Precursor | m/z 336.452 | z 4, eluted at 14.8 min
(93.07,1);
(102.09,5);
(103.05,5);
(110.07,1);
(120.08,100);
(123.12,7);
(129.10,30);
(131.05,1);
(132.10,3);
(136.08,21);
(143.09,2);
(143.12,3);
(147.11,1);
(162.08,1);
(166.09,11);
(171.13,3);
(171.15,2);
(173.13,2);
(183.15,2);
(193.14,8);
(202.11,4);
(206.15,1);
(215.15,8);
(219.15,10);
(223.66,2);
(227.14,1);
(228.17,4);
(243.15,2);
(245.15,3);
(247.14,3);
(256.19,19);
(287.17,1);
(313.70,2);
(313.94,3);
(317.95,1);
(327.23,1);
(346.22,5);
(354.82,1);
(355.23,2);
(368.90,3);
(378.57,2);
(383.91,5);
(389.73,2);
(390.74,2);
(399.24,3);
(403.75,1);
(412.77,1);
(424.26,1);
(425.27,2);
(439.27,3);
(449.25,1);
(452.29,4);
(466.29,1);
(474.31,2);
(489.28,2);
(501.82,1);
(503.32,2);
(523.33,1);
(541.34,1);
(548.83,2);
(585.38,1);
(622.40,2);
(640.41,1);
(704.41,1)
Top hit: FVKVVKNKAYF [probable]
PTMs: none
Formula: C67H103N15O14
Monoisotopic mass: 1341.7809 Da
Share of listed intensity explained: 50%
Bonds covered: 4 of 10
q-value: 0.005
Protein: Large ribosomal subunit protein uL18 (RPL5, P46777)
Location: 3-13
Taxon: Homo sapiens
Precursor neutral mass: 1341.779 Da
Residues the ladder does not order: K3-V4, V5-Y10
Annotation:
(93.07,1) [none];
(102.09,5) [none];
(103.05,5) [none];
(110.07,1) [none];
(120.08,100) [imm. F];
(123.12,7) [none];
(129.10,30) [none];
(131.05,1) [none];
(132.10,3) [none];
(136.08,21) [imm. Y];
(143.09,2) [none];
(143.12,3) [none];
(147.11,1) [none];
(162.08,1) [none];
(166.09,11) [y1];
(171.13,3) [none];
(171.15,2) [none];
(173.13,2) [none];
(183.15,2) [none];
(193.14,8) [none];
(202.11,4) [none];
(206.15,1) [none];
(215.15,8) [int KN-28];
(219.15,10) [a2];
(223.66,2) [none];
(227.14,1) [none];
(228.17,4) [int VK];
(243.15,2) [int KN];
(245.15,3) [none];
(247.14,3) [b2];
(256.19,19) [none];
(287.17,1) [none];
(313.70,2) [none];
(313.94,3) [none];
(317.95,1) [none];
(327.23,1) [none];
(346.22,5) [none];
(354.82,1) [none];
(355.23,2) [none];
(368.90,3) [none];
(378.57,2) [none];
(383.91,5) [none];
(389.73,2) [none];
(390.74,2) [none];
(399.24,3) [y10^3];
(403.75,1) [none];
(412.77,1) [none];
(424.26,1) [none];
(425.27,2) [none];
(439.27,3) [none];
(449.25,1) [none];
(452.29,4) [none];
(466.29,1) [none];
(474.31,2) [b4];
(489.28,2) [none];
(501.82,1) [none];
(503.32,2) [none];
(523.33,1) [none];
(541.34,1) [none];
(548.83,2) [y9^2];
(585.38,1) [none];
(622.40,2) [none];
(640.41,1) [none];
(704.41,1) [none]

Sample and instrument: The sample material stems from Homo sapiens. The sample: material: kidney tumour tissue; clinical group: renal cell carcinoma; extract: HLA class I immunopeptides (W6/32 immunoprecipitation); fraction: 2. The peptides under study were measured in the absence of a protease digestion step. The measurements were made on Q Exactive HF.